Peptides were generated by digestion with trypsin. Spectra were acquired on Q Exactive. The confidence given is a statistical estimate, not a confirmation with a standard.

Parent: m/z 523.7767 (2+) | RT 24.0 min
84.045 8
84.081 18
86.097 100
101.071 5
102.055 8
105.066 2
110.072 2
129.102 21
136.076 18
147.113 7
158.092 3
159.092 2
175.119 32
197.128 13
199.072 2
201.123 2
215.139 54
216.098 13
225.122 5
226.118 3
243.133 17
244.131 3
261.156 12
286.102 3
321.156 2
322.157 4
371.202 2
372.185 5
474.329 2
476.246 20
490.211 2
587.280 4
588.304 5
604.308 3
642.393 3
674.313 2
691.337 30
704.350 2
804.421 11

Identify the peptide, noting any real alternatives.
ELISQSQNK
Confidence: high, 99%

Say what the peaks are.
84.05 [imm E-H2O]; 84.08 [imm K-NH3]; 86.10 [imm L/I]; 101.07 [imm Q]; 102.06 [a1]; 129.10 [y1-H2O]; 147.11 [y1]; 201.12 [int(IS)]; 215.14 [a2]; 216.10 [int(SQ)]; 225.12 [b2-H2O]; 243.13 [b2]; 244.13 [y2-NH3]; 261.16 [y2]; 371.20 [y3-H2O]; 372.19 [y3-NH3]; 476.25 [y4]; 587.28 [y5-NH3]; 604.31 [y5]; 674.31 [y6-NH3]; 691.34 [y6]; 804.42 [y7]

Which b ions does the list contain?
b2.

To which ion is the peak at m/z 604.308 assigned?
At m/z 604.308: y5, corresponding to the last 5 residues (QSQNK), charge 1+.

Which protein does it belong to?
Ferric reduction oxidase 4 (FRO4, Q8W110), residues 433 to 441; the same sequence is also encoded elsewhere (other genes: 1).

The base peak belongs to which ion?
m/z 86.097 is assigned as imm L/I, that is, the immonium ion of leucine or isoleucine.